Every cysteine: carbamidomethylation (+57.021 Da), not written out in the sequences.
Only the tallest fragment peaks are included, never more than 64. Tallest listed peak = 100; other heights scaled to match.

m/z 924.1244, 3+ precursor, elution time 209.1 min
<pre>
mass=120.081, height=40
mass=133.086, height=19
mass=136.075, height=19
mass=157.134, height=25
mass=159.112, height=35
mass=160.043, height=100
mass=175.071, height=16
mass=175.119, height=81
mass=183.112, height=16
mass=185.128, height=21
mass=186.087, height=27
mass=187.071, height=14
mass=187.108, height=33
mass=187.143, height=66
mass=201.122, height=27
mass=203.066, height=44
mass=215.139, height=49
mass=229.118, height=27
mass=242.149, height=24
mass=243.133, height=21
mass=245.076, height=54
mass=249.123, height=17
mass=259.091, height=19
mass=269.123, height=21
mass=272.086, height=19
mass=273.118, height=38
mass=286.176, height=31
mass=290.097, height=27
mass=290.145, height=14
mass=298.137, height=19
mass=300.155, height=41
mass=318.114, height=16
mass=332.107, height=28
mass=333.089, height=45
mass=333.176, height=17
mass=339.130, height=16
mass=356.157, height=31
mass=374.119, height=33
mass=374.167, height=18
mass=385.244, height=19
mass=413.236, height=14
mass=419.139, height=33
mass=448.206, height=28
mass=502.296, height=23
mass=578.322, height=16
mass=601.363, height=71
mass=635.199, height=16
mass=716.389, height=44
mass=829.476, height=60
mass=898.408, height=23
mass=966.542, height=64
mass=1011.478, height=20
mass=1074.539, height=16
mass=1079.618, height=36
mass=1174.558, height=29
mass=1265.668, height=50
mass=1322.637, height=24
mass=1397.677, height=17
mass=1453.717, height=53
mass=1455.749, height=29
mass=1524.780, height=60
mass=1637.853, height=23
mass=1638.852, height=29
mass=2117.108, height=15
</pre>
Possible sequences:
1. VSSDEESGQTIIAGMGELHLDVLVDR - 90%
Modifications: none
Calculated monoisotopic mass: 2769.3491 Da
Protein match: Elongation factor G (fusA, B4EYV7)
Residues: 447-472
Protein's organism: Proteus mirabilis
Order taken from the database: V1-S2, S3-I11, A13-M15, G16-E17, L23-V24
Assigned peaks:
| m/z | ion |
|---|---|
| 175.119 | y1 |
| 290.145 | y2 |
| 502.296 | y4 |
| 601.363 | y5 |
| 716.389 | y6 |
| 829.476 | y7 |
| 966.542 | y8 |
| 1079.618 | y9 |
| 1265.668 | y11 |
| 1524.780 | y14 |
| 1637.853 | y15 |
| 187.108 | b2 |
| 273.118 | y2-NH3 |
| 159.112 | a2 |
| 242.149 | internal IAG |
| 272.086 | internal SSD-H2O |
| 290.097 | internal SSD |
| 300.155 | internal GEL |
| 332.107 | internal SDE |
| 374.119 | internal DEE |
| 374.167 | internal SGQT |
| 419.139 | internal SSDE |
| 1638.852 | y15 13C |

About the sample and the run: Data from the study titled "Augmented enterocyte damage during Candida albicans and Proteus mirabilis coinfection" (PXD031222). Species in the dataset: Candida albicans and Proteus mirabilis HI4320. The sample: strain: HI4320; medium: KBM cell culture medium; treatment: none (unconditioned medium); time: 5 h. Protease for the digest: trypsin. Note that the instrument was Q Exactive HF.